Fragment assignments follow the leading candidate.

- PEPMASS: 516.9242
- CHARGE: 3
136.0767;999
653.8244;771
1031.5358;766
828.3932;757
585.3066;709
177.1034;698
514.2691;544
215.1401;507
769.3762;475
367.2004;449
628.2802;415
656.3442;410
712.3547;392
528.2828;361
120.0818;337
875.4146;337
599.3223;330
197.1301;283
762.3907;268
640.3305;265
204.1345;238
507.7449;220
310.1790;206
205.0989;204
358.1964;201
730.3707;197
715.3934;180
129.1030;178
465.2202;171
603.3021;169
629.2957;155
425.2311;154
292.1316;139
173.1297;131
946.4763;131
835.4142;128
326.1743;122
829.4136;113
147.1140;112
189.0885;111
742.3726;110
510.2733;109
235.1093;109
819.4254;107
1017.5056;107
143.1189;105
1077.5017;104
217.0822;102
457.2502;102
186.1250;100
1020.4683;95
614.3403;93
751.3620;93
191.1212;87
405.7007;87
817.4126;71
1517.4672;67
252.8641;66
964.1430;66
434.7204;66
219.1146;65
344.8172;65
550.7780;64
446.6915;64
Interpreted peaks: 120.0818 (immonium F), 136.0767 (immonium Y), 186.1250 (y1-H2O), 191.1212 (AF-CO internal), 204.1345 (y1), 215.1401 (a2), 219.1146 (AF internal), 235.1093 (YA internal), 326.1743 (b3-H2O), 367.2004 (y2), 514.2691 (y3), 585.3066 (y4), 603.3021 (y9++), 653.8244 (y10++), 656.3442 (y5), 712.3547 (b6-H2O), 730.3707 (b6), 875.4146 (b7-H2O), 1017.5056 (b9-H2O), 1077.5017 (y8)
Top candidate: EITKEEYAAFYK[Carbamidomethyl]
Certainty: 70%
Other candidates: none

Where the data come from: Species sampled: Diplonema papillatum. Sample conditions: strain: ATCC 50162; material: cells; medium: ocean salt medium with 1% horse serum and 0.04% yeast extract; time: late exponential phase. Proteins were cut into peptides with trypsin. Measurements were performed with LTQ Orbitrap Elite as the instrument. The peak lists were processed by MaxQuant, which moves fragments of known charge to their 1+ m/z.